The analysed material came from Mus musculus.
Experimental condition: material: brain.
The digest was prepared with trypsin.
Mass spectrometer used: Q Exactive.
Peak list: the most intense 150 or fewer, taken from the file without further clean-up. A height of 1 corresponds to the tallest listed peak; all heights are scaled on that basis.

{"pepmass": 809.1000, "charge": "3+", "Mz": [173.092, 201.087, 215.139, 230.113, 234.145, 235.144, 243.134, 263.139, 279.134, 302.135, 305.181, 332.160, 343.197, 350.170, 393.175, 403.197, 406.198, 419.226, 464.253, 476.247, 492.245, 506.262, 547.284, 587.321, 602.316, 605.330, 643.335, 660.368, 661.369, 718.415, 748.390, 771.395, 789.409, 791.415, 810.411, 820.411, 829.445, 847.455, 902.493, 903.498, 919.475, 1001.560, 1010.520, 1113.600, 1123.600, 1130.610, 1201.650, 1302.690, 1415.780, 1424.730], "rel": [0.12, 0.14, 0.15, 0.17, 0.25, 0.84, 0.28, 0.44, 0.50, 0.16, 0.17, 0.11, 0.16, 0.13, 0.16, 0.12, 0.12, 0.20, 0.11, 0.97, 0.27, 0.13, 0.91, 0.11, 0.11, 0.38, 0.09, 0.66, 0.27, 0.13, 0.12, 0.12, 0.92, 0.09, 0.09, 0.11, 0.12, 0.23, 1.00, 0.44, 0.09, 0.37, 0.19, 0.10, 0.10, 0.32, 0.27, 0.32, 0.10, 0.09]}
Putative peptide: VYSAAILEYLTAEVLELAGNASK (secure)
Modifications: none; Formula: C110H177N25O36; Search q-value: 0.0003; Cleavage: one end was not made by the enzyme; Residues whose order the peaks leave open: V1-Y2, S22-K23
Fragment assignments:
- int(TA), 173.092
- int(AE), 201.087
- int(LT), 215.139
- y5-NH3 2+, 230.113
- y2, 234.145
- a2, 235.144
- int(LE), 243.134
- b2, 263.139
- int(TAE), 302.135
- y3, 305.181
- b3-H2O, 332.160
- int(SAAI), 343.197
- b3, 350.170
- int(YSAA), 393.175
- b4-H2O, 403.197
- int(LEY), 406.198
- y4, 419.226
- a5, 464.253
- y5, 476.247
- b5, 492.245
- y6, 547.284
- b6-H2O, 587.321
- b6, 605.330
- y7-NH3, 643.335
- y7, 660.368
- y7 iso1, 661.369
- b7, 718.415
- y8-H2O, 771.395
- y8, 789.409
- b8-H2O, 829.445
- b8, 847.455
- y9, 902.493
- y9 iso1, 903.498
- y10, 1001.560
- b9, 1010.520
- b10, 1123.600
- y11, 1130.610
- y12, 1201.650
- y13, 1302.690
- y14, 1415.780
- b13, 1424.730